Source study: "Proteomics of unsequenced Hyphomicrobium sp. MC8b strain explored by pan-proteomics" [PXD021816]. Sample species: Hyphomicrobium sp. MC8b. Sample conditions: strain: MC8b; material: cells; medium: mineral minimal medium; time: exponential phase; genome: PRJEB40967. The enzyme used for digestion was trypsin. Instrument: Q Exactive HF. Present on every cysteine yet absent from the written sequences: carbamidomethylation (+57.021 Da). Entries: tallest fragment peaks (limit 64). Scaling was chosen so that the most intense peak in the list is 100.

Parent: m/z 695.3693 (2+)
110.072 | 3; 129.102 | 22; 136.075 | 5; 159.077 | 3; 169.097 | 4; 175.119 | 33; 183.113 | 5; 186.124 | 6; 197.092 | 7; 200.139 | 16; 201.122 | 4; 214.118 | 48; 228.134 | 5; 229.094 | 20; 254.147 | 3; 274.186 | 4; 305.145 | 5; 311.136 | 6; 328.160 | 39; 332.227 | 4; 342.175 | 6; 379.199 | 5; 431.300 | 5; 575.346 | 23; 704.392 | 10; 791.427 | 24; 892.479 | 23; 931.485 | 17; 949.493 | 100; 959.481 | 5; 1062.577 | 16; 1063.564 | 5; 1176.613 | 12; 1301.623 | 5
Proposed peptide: VNNLGTSESTIVR, probability 0.99
Molecular formula: C57H100N18O22
Monoisotopic mass: 1388.7260 Da
Explained intensity: 84%
Backbone bonds with an ion: 9 of 12
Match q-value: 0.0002
Residues the ladder does not order: V1-N2, S9-I11
Peak identities: 175.12 y1 | 274.19 y2 | 575.35 y5 | 704.39 y6 | 791.43 y7 | 892.48 y8 | 949.49 y9 | 1062.58 y10 | 1176.61 y11 | 214.12 b2 | 328.16 b3 | 931.49 y9-H2O | 197.09 b2-NH3 | 311.14 b3-NH3 | 186.12 a2 | 159.08 internal-GT | 200.14 internal-NL-CO | 228.13 internal-NL | 229.09 internal-NN | 342.18 internal-NNL